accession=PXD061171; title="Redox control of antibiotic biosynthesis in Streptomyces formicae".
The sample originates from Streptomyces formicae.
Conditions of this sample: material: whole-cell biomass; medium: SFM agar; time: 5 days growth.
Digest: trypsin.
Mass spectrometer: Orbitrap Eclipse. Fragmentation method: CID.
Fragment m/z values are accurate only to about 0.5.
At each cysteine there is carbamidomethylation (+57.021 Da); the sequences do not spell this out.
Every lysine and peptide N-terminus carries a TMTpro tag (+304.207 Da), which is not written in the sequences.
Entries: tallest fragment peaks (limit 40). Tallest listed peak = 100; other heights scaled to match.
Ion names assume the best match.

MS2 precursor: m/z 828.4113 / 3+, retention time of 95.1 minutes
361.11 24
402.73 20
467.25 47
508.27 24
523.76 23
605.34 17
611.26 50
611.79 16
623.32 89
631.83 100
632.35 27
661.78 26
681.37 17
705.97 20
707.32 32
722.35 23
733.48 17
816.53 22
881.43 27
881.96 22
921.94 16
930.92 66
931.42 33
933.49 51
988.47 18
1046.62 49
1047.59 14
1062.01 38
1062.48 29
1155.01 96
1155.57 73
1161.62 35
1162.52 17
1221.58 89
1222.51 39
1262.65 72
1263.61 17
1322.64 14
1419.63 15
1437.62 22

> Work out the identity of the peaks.
  631.83 b(9)++
  1155.01 b(17)++
  623.32 y(4)
  1221.58 y(9)
  1262.65 b(9)
  930.92 b(14)++
  933.49 b(6)
  611.26 y(9)++
  1046.62 b(7)
  467.25 b(6)++
  1222.51 y(9) 13C
  1062.01 b(16)++
  1161.62 b(8)
  881.43 b(13)++
  661.78 y(10)++
  508.27 y(3)
  361.11 y(2)
  722.35 y(5)
  523.76 b(7)++
  1437.62 y(11)
  402.73 b(5)++
  988.47 b(15)++
  733.48 b(4)
  1263.61 b(9) 13C
  605.34 b(3)
  1162.52 b(8) 13C
  921.94 b(14)-H2O++
  1419.63 y(11)-H2O
  1047.59 b(7) 13C
  1322.64 y(10)

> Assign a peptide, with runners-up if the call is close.
TAQQAEIDTPCELVDFWR (prob. 99%)

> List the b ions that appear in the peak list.
b3, b4, b5, b6, b7, b8, b9, b13, b14, b15, b16 and b17.

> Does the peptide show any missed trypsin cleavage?
No missed cleavages.

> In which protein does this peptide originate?
L-glutamate gamma-semialdehyde dehydrogenase (KY5_5680, A0A291QGL3), residues 133 to 150 (not unique: other genes encoding it, 1).

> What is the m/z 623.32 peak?
At m/z 623.32: y(4), corresponding to the last 4 residues (DFWR), charge 1+.